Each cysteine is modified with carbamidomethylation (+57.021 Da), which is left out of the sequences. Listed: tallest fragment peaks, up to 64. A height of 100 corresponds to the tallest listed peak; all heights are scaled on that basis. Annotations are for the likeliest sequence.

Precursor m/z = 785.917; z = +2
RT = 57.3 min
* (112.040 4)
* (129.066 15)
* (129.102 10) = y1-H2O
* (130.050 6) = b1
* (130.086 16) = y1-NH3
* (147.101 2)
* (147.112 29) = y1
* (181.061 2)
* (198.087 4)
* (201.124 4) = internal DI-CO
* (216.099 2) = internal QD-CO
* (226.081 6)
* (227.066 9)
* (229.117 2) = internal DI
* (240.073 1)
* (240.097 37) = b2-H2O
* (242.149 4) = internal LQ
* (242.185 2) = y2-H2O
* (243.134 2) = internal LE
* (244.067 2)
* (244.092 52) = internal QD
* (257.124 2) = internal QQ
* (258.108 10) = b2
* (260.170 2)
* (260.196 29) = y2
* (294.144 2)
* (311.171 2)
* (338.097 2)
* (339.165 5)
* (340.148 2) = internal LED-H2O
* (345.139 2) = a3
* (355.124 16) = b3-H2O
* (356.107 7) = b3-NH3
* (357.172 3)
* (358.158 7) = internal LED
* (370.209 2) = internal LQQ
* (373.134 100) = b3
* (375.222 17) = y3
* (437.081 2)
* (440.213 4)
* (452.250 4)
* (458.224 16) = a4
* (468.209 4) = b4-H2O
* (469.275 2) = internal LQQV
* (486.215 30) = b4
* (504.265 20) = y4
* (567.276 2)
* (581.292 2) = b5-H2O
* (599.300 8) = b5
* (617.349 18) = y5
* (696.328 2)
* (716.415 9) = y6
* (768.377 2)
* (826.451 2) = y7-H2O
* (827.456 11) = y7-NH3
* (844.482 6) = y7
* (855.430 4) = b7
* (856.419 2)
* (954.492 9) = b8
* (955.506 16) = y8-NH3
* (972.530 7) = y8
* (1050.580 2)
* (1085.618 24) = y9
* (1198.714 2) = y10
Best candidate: (ac)-SQDILQQVLEDIK (99%)
Modified residues: acetylation on the N-terminus | Matched intensity: 88% | Bonds covered: 12 of 12 | Protein: Protein FAM200C (FAM200C, Q8IZ13) | Location: 154-166 | Measured neutral mass: 1569.819 Da

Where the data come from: The sample material stems from Homo sapiens. Frag. method: HCD.